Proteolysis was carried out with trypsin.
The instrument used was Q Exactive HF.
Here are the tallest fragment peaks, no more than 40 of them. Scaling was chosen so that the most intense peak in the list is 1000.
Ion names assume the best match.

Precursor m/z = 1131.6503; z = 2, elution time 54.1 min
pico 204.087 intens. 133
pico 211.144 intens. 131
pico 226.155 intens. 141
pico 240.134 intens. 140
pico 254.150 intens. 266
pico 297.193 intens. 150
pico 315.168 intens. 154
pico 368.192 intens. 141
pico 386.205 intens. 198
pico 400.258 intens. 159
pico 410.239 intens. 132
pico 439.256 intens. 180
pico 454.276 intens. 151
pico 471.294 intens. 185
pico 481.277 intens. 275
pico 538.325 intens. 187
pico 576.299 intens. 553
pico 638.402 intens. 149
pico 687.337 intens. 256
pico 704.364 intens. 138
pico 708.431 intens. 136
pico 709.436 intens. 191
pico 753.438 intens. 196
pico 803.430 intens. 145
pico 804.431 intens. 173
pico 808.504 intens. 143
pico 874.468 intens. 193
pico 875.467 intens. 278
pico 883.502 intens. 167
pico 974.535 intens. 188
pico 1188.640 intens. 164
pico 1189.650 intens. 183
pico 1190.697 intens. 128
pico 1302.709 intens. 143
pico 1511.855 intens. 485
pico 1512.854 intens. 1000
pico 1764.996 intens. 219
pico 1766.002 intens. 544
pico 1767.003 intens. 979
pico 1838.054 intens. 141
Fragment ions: b3-H2O (240.134), internal-PGV (254.150), b4 (315.168), b5-H2O (410.239), internal-PIID (439.256), b6-H2O (481.277), internal-PIIDV (538.325), y6 (576.299), y7-NH3 (687.337), y7 (704.364), y8 (803.430), y9 (874.468), b13 (1190.697), b19-NH3 (1767.003)
Peptide: GSLGLAPGVPIIDVVAVQPSGTSK
Assignment confidence: fairly high
Mods: none
Monoisotopic mass: 2261.2631 Da
Share of listed intensity explained: 39%
Bonds covered: 6 of 23
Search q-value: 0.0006
Residues whose order the peaks leave open: G1-G4, L5-D13, P19-K24